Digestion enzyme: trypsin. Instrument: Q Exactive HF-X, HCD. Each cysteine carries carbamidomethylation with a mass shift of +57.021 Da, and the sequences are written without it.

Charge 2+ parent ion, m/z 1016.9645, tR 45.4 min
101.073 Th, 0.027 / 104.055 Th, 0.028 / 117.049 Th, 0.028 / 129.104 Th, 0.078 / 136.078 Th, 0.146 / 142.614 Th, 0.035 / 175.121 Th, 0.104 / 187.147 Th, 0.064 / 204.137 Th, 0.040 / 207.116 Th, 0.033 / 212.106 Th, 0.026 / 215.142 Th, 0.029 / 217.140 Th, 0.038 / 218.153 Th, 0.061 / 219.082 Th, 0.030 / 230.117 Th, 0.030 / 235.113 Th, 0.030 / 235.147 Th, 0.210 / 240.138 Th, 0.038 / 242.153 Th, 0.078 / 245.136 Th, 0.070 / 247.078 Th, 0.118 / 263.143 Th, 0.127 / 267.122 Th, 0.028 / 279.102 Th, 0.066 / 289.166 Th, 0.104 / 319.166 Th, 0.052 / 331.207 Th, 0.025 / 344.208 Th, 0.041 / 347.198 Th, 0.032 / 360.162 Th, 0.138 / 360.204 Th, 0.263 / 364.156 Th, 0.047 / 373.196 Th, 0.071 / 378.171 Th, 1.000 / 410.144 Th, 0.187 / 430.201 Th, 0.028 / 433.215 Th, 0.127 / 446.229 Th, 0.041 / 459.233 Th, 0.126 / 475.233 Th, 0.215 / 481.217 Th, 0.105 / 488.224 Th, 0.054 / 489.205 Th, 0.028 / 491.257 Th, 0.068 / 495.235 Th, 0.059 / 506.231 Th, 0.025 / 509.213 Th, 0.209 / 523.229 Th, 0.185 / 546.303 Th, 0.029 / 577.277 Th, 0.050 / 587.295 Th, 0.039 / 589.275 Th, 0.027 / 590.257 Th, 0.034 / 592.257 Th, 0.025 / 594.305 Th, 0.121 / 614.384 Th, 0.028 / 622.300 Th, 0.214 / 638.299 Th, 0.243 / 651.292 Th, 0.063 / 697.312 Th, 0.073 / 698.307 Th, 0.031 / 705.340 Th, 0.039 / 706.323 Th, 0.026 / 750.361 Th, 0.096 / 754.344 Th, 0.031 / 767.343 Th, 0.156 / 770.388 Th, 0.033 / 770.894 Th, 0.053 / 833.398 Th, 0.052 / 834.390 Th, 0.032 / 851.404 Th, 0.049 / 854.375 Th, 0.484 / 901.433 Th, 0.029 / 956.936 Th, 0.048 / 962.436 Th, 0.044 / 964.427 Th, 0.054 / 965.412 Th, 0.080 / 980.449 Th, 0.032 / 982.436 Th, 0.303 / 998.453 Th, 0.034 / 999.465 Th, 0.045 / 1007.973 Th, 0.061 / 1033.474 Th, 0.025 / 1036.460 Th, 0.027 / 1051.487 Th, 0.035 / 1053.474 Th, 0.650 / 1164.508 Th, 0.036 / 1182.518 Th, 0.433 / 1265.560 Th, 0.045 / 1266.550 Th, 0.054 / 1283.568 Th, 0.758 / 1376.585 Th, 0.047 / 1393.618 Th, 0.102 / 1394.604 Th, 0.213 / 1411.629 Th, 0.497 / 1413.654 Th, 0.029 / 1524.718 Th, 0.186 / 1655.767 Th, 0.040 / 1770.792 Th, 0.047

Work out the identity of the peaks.
m/z 175.121: y_1 +R
m/z 289.166: y_2 +N
m/z 360.204: y_3 +A
m/z 475.233: y_4 +D
m/z 638.299: y_5 +Y
m/z 767.343: y_6 +E
m/z 854.375: y_7 +S
m/z 982.436: y_8 +Q
m/z 1053.474: y_9 +A
m/z 1182.518: y_10 +E
m/z 1283.568: y_11 +T
m/z 1411.629: y_12 +Q
m/z 706.323: y_12 2+
m/z 1524.718: y_13 +L
m/z 1655.767: y_14 +M
m/z 1770.792: y_15 +D
m/z 263.143: b_2 +VY
m/z 378.171: b_3 +D
m/z 509.213: b_4 +M
m/z 622.300: b_5 +L
m/z 750.361: b_6 +Q
m/z 851.404: b_7 +T
m/z 980.449: b_8 +E
m/z 1051.487: b_9 +A
m/z 964.427: y_8-H2O
m/z 965.412: y_8-NH3
m/z 1164.508: y_10-H2O
m/z 1265.560: y_11-H2O
m/z 1266.550: y_11-NH3
m/z 1393.618: y_12-H2O
m/z 1394.604: y_12-NH3
m/z 697.312: y_12-H2O 2+
m/z 754.344: y_13-NH3 2+
m/z 360.162: b_3-H2O
m/z 833.398: b_7-H2O
m/z 834.390: b_7-NH3
m/z 962.436: b_8-H2O
m/z 1033.474: b_9-H2O
m/z 235.147: a_2
m/z 481.217: a_4
m/z 594.305: a_5
m/z 212.106: int(QT-H2O)
m/z 217.140: int(ML-CO)
m/z 219.082: int(DM-CO)
m/z 230.117: int(QT)
m/z 242.153: int(LQ)
m/z 245.136: int(ML)
m/z 247.078: int(DM)
m/z 279.102: int(YD)
m/z 373.196: int(MLQ)
m/z 410.144: int(YDM)
m/z 430.201: int(QTEA)
m/z 488.224: int(DMLQ)
m/z 523.229: int(YDML)
m/z 101.073: imm(Q)
m/z 104.055: imm(M)
m/z 136.078: imm(Y)

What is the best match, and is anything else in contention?
VYDMLQTEAQSEYDANR (confidence 99%)

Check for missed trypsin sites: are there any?
Count: 0.

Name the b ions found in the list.
b2, b3, b4, b5, b6, b7, b8 and b9.

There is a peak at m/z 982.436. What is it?
The ion y_8 accounts for m/z 982.436: the last 8 residues (QSEYDANR), charge 1+.

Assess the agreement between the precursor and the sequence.
The m/z calculates to 1016.9495, so the error is +14.8 ppm.